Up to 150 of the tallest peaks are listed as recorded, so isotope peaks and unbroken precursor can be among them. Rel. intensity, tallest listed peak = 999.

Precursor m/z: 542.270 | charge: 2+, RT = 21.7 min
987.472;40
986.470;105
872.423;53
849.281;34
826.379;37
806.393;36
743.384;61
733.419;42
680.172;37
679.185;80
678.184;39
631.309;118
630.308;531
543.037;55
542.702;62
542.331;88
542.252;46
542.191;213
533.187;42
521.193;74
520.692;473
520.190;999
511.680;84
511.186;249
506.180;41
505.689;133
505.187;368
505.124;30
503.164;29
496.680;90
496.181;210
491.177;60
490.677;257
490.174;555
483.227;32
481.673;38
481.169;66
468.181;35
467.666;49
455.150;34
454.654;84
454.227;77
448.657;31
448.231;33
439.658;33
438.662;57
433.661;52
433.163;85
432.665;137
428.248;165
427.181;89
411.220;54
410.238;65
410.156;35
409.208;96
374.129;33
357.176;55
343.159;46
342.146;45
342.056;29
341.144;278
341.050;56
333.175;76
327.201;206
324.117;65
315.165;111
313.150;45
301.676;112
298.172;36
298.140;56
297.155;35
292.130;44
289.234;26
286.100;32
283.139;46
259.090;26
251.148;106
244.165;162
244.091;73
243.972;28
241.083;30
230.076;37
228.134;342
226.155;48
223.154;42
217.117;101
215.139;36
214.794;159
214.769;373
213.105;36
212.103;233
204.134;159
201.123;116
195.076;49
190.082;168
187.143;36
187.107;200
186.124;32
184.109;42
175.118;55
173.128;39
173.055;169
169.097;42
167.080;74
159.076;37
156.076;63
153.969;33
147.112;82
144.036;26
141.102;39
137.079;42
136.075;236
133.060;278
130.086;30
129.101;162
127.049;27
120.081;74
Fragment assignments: 147.112 (y1 +K), 204.134 (y2 +G), 333.175 (y3 +E), 630.308 (y6 +PAE), 743.384 (y7 +L), 872.423 (y8 +E), 986.470 (y9 +N), 212.103 (b2 +PN), 341.144 (b3 +E), 454.227 (b4 +L), 129.101 (y1-H2O), 130.086 (y1-NH3), 186.124 (y2-H2O), 187.107 (y2-NH3), 315.165 (y3-H2O), 195.076 (b2-NH3), 324.117 (b3-NH3), 184.109 (a2), 313.150 (a3), 298.140 (internal PAE), 357.176 (internal NEL), 411.220 (internal ELPA), 427.181 (internal PAEE), 213.105 (b2 isotope), 342.146 (b3 isotope), 631.309 (y6 isotope), 987.472 (y9 isotope)
Match: PNELPAEEGK, 99%
Intensity explained: 23%
Backbone bonds with an ion: 7 of 9
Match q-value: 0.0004
From protein: Sarcoplasmic/endoplasmic reticulum calcium ATPase 1 (Atp2a1, Q8R429)
Protein positions: 38-47
Specificity: one end was not made by the enzyme
Residues whose order the peaks leave open: P5-E7

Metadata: This sample is of Mus musculus origin. Recorded for this sample: material: prostate tissue small extracellular vesicles; extract: ultracentrifugation with iodixanol density cushion. Peptides were produced with trypsin as the protease. The spectra come from Q Exactive HF, and fragmentation was by HCD.